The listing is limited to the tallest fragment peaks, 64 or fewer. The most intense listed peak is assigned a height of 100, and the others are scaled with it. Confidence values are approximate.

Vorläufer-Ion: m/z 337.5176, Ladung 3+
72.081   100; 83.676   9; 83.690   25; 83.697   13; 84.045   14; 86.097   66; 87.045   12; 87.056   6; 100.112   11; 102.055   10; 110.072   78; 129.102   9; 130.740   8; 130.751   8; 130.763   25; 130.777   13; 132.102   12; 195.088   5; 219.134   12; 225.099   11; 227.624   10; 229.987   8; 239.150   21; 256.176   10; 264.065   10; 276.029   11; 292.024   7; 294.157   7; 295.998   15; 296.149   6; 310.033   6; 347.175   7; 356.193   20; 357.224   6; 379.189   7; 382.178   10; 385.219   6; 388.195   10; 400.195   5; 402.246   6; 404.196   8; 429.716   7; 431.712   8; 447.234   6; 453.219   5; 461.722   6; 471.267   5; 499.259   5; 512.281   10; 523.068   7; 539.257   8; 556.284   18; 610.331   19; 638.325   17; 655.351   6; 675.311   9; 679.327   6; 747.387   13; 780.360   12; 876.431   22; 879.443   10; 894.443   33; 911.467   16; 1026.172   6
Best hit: VRENGVHSL
ID confidence: high, 99%
Other candidates: -
Elemental formula: C42H71N15O14
Calculated monoisotopic mass: 1009.5305 Da
Mass error: +0.5 ppm
Matched intensity: 60%
Bonds covered: 8 of 8
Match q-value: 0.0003
From protein: Palladin (PALLD, Q8WX93)
Order taken from the database: none
Assignments: 72.08 V immonium, 84.05 E-H2O immonium, 86.10 L/I immonium, 87.06 N immonium, 102.06 E immonium, 110.07 H immonium, 132.10 y1, 219.13 y2, 225.10 int. HS, 239.15 b2-NH3, 256.18 b2, 294.16 int. GVH, 356.19 y3, 357.22 a3, 385.22 b3, 388.20 b7-NH3++, 400.20 int. REN, 431.71 b8-NH3++, 447.23 y8-H2O++, 471.27 a4, 499.26 b4, 512.28 y5, 539.26 b5-NH3, 556.28 b5, 638.33 b6-NH3, 655.35 b6, 879.44 b8, 894.44 y8-NH3, 911.47 y8

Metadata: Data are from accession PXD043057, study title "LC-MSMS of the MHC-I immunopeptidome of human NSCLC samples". Sampled organism(s): Homo sapiens. Sample conditions: material: lung tumor tissue; clinical group: non-small cell lung carcinoma; extract: MHC class I immunoprecipitation (W6/32), eluted peptides. A protease was not used on the sample before the peptides were measured. These spectra were measured on orbitrap.